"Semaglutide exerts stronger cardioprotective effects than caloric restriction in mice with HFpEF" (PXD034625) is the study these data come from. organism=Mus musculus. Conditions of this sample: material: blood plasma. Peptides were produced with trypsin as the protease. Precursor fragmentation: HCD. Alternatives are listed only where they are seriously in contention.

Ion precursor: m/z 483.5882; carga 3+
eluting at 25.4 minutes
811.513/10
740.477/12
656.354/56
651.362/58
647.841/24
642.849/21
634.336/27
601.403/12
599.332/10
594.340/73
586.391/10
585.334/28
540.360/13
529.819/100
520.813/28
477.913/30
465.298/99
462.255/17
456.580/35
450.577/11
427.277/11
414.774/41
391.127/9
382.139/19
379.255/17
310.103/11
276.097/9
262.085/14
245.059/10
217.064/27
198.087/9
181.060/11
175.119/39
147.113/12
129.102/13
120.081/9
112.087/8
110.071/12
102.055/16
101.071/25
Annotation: y_1 +R at 175.119; y_6^2+ at 379.255; y_7^2+ +A at 414.774; y_8^2+ +T at 465.298; y_9^2+ +E at 529.819; y_10^2+ +E at 594.340; y_11^2+ +N at 651.362; b_2 +M[Oxidation]N at 262.085; b_3 +E at 391.127; y_3-NH3 at 427.277; y_4-NH3 at 540.360; y_6-NH3 at 740.477; y_7-NH3 at 811.513; y_9-H2O^2+ at 520.813; y_10-H2O^2+ at 585.334; y_11-NH3^2+ at 642.849; b_2-CH4SO at 198.087; b_2-NH3 at 245.059; p-CH4SO^3+ at 462.255; p-NH3^3+ at 477.913; Imm-E at 102.055; Imm-R-NH3 at 112.087
Assignment: M[Oxidation]NEETASLLLRR
Probability: 99%
Elemental formula: C59H105N19O21S | Calculated monoisotopic mass: 1447.7453 Da | Backbone bonds with an ion: 7 of 11 | Observed mass: 1447.743 Da | Residues whose order the peaks leave open: S7-R11